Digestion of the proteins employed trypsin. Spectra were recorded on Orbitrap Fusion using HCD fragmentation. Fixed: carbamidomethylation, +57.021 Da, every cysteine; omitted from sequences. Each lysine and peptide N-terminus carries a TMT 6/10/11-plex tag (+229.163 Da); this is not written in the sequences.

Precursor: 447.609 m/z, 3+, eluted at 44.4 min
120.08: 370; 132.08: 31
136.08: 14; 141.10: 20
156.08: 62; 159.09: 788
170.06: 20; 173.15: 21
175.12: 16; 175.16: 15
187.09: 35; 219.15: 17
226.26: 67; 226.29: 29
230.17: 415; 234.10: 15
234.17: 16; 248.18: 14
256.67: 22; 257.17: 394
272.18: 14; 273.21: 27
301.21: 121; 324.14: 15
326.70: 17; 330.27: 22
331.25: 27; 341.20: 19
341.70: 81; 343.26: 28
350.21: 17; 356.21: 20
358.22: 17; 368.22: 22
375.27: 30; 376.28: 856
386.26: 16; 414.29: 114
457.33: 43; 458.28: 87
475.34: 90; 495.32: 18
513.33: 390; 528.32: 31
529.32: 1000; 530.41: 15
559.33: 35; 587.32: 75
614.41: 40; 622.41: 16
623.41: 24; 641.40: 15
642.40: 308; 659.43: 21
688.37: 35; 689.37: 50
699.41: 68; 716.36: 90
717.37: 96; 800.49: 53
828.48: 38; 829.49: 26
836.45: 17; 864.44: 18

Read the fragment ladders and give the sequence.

The precursor's neutral mass is 1339.805 Da, given m/z 447.609 and charge 3+.

Series: y; read from: C-terminus; start: water plus a proton (19.018):
y1 376.28: +357.26 = K(+229.16)
y2 513.33: +137.05 = H
y3 699.41: +186.08 = W
The whole peptide (MH+) lies 641.40 above the last y ion, matching a gap, left open

b ladder, starting at 1.007 for a proton, read from the N-terminus:
b1 301.21: +300.20 = A with the terminal +229.16
b2 414.29: +113.08 = L/I
b3 529.32: +115.03 = D
b4 642.40: +113.08 = L/I
b5 828.48: +186.08 = W
How far from the last b ion to MH+ minus water? 494.32 = possibly H + K(+229.16) (order not shown)

Matched to AIDLWHK, 1339.802 Da calc. The steps do not tell L from I, so the letters chosen there are not shown by the ladders.

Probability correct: 0.98
Fragment matches: 159.09: Imm-W | 230.17: intact tag | 257.17: y2++ | 273.21: a1 | 301.21: b1 | 324.14: int. WH | 341.70: y3-NH3++ | 350.21: y3++ | 376.28: y1 | 414.29: b2 | 495.32: y2-H2O | 513.33: y2 | 529.32: b3 | 614.41: a4 | 642.40: b4 | 699.41: y3 | 828.48: b5